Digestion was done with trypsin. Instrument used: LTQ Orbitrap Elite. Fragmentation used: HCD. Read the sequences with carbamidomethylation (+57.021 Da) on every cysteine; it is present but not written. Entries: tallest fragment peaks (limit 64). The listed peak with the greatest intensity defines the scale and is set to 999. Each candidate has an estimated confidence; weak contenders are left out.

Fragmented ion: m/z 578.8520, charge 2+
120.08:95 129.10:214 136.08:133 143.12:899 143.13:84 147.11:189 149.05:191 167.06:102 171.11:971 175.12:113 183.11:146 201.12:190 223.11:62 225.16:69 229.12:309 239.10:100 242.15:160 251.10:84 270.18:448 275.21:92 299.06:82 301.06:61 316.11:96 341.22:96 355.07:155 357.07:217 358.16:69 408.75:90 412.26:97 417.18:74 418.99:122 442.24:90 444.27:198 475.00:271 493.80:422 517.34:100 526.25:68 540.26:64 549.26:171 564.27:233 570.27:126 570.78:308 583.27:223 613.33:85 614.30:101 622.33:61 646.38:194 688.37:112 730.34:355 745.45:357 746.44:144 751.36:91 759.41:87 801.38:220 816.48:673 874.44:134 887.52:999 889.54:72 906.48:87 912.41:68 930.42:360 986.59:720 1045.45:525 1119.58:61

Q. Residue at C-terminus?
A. Residue: lysine (K).

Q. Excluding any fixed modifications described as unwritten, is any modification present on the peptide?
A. No.

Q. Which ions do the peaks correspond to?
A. 147.11 = y1+ +K; 275.21 = y2+ +K; 517.34 = y4+ +EL; 646.38 = y5+ +E; 745.45 = y6+ +V; 816.48 = y7+ +A; 408.75 = y7++; 887.52 = y8+ +A; 444.27 = y8++; 986.59 = y9+ +V; 493.80 = y9++; 171.11 = b2+ +AV; 270.18 = b3+ +V; 341.22 = b4+ +A; 412.26 = b5+ +A; 129.10 = y1-H2O+; 143.12 = a2+; 201.12 = VE-CO internal; 229.12 = VE internal; 242.15 = VAA internal; 358.16 = VEE internal

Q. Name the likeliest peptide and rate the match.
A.
1) AVVAAVEELKK | secure, 99%

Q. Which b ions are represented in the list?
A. b2, b3, b4 and b5.

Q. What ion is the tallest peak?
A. m/z 887.52 is labelled y8+, which refers to the last 8 residues (AAVEELKK), charge 1+.

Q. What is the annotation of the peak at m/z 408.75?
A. Ion: y7++. m/z: 408.75. Corresponds to the last 7 residues (AVEELKK), charge 2+.